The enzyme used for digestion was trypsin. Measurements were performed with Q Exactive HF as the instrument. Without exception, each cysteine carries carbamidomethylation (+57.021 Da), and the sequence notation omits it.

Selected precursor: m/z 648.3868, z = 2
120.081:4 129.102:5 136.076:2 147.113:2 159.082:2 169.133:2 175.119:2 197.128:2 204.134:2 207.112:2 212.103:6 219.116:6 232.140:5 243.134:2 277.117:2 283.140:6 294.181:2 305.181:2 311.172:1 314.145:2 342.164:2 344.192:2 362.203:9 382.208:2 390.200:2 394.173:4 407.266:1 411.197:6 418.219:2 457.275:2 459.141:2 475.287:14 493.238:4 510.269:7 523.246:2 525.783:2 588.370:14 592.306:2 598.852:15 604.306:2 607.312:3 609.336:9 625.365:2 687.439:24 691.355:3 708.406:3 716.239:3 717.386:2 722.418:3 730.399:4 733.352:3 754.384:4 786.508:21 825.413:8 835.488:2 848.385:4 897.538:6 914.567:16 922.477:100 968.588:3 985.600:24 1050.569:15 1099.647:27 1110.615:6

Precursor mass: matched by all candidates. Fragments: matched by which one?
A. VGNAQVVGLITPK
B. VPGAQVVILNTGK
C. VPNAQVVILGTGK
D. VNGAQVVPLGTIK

Answer: C

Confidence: 99%
What each peak is: y1 = 147.113; y2 = 204.134; y3 = 305.181; y4 = 362.203; y5 = 475.287; y6 = 588.370; y7 = 687.439; y8 = 786.508; y9 = 914.567; y10 = 985.600; y11 = 1099.647; y12²⁺ = 598.852; b2 = 197.128; b3 = 311.172; b4 = 382.208; b5 = 510.269; b6 = 609.336; b7 = 708.406; y1-H2O = 129.102; y4-H2O = 344.192; y5-H2O = 457.275; y9-NH3 = 897.538; b5-NH3 = 493.238; b6-NH3 = 592.306; a2 = 169.133; int(PN) = 212.103; int(PNA) = 283.140; int(NAQ) = 314.145; int(PNAQ) = 411.197